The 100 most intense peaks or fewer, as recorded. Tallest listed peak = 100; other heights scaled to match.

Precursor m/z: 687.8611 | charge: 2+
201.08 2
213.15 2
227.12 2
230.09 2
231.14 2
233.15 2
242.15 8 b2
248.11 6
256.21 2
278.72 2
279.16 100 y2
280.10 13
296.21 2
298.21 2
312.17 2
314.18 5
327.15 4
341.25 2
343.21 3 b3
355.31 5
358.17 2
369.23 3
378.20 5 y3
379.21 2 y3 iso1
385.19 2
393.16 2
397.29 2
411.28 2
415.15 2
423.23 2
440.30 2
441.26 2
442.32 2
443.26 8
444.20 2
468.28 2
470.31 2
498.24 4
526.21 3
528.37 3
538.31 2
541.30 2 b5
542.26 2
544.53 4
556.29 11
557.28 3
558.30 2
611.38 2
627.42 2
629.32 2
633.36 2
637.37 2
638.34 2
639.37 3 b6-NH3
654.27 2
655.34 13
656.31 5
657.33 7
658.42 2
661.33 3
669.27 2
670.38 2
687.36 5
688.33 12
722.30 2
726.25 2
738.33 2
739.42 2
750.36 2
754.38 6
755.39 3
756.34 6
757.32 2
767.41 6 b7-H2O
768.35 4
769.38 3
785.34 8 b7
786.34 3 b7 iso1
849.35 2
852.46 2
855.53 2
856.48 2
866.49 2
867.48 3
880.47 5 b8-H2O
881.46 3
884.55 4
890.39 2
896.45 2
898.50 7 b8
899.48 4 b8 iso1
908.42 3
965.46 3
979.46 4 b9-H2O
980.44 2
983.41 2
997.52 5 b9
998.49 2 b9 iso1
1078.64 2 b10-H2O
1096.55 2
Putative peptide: IQTPTDEIVVPY
Match probability: 99%
Runners-up: none in contention
Modified residues: none; Chemical formula: C63H99N13O21; Error: -0.1 ppm; Explained intensity: 40%; Bond coverage: 7 of 11; Termini: one end was not made by the enzyme

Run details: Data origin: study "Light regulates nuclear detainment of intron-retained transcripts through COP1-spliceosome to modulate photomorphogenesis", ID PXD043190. Sample source (organism): Arabidopsis thaliana. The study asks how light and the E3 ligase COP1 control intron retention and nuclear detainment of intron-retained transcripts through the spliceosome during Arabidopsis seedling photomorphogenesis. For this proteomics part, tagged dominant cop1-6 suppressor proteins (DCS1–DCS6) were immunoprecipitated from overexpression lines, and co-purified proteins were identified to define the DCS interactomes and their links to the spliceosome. Conditions of this sample: genotype: DCS6 overexpression (YFP tag); treatment: immunoprecipitation bait DCS6 (YFP tag). The proteins underwent trypsin digestion. Setup: Orbitrap Fusion, HCD. Fragment m/z values are accurate only to about 0.5.